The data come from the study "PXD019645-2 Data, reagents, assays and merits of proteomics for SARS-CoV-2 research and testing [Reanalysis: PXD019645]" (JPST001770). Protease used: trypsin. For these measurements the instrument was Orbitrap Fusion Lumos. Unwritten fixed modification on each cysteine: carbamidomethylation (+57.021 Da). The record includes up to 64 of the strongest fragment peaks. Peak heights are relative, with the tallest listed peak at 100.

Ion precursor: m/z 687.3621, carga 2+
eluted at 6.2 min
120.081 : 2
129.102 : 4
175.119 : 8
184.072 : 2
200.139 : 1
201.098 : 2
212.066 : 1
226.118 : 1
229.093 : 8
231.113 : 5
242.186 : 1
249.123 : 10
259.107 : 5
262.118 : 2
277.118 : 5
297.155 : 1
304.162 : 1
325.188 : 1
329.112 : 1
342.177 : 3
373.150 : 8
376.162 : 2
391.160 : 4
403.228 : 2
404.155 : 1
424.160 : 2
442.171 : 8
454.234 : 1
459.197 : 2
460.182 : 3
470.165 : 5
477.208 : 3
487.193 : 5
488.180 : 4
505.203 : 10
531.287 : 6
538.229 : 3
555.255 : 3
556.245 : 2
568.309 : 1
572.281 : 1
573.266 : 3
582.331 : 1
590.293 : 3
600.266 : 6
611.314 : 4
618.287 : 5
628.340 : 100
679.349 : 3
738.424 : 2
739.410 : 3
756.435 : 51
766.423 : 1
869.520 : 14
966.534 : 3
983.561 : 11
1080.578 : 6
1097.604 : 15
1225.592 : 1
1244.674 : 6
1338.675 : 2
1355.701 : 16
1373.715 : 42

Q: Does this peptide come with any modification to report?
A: None to report.

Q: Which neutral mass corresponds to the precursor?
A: From (m/z − 1.00728) × 2 we get 1372.710 Da.

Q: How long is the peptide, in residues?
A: A total of 12 residues.

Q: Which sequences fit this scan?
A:
1. EFNNIKPGAVER: confident

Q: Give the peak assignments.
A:
ion	m/z
y6	628.340
y7	756.435
prec	1373.715
y10	1097.604
y8	869.520
y9	983.561
b4	505.203
a2	249.123
y1	175.119
int(NN)	229.093
b3-H2O	373.150
y5	531.287
y10-NH3	1080.578
y11	1244.674
b4-H2O	487.193
b5	618.287
b2	277.118
b2-H2O	259.107
b3	391.160
y6-NH3	611.314
b4-NH3	488.180
int(NNI)	342.177
a5	590.293
y7-NH3	739.410
y9-NH3	966.534
a4	477.208
int(FN)	262.118
immonium F	120.081
int(FNN)	376.162
y7-H2O	738.424
y3	403.228
int(NN-CO)	201.098
y2	304.162
int(PGA)	226.118
int(IK)	242.186
int(PGAV)	325.188

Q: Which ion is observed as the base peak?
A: The signal at m/z 628.340 is annotated y6: the last 6 residues (PGAVER), charge 1+.